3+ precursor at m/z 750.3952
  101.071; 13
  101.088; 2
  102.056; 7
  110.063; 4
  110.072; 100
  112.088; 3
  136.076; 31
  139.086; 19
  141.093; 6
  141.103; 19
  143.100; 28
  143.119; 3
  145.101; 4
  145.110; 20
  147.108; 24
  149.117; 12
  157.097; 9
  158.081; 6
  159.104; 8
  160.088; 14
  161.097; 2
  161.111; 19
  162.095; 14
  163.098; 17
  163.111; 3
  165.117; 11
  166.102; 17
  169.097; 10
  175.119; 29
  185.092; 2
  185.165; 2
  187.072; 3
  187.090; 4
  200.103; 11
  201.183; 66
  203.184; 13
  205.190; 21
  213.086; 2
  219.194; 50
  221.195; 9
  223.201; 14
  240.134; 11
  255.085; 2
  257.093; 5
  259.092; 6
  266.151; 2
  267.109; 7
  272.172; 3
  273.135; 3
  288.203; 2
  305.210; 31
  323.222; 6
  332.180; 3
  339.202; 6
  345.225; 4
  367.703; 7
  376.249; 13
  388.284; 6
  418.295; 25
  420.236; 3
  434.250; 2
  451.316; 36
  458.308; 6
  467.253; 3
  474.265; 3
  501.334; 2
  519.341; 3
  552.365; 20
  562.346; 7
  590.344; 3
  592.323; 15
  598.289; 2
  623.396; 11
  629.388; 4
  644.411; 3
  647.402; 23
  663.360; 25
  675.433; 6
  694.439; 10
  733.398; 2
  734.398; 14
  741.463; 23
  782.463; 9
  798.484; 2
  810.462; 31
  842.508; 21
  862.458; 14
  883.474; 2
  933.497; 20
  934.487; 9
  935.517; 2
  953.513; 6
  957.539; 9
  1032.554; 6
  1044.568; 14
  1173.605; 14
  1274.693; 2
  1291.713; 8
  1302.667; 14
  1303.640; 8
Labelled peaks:
imm. Q 101.071
imm. E 102.056
imm. H 110.072
imm. R-NH3 112.088
imm. Y 136.076
y1 175.119
y2 288.203
cleaved tag 305.210
y3 345.225
b1 418.295
y4 458.308
b5 2+ 474.265
b2-H2O 501.334
b2 519.341
b3-H2O 629.388
y6 644.411
b3 647.402
y7 741.463
b4 810.462
y8 842.508
y9 957.539
y10 1044.568
y11 1173.605
y12 1302.667
Candidate peptides: {"[+304.2054]-ITQYHEESDTPSVLGLR": 0.99}
PTMs: an iTRAQ 8-plex tag on the N-terminus
Chemical formula: C91[13C]7H157N26[15N]O33
Mass error: -0.2 ppm
Explained intensity: 34%
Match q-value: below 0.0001

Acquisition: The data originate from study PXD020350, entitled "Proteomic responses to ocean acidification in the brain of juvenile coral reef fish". The specimen is from Acanthochromis polyacanthus. Experimental condition: material: whole brain; time: juvenile, 5 weeks old; extract: protein, tryptic peptides, SCX fractionated; mixed channels: control and elevated CO2 (short-term, long-term, inter-generational) for sensitive and tolerant parental phenotypes. The proteins underwent trypsin digestion. Acquired on Q Exactive HF.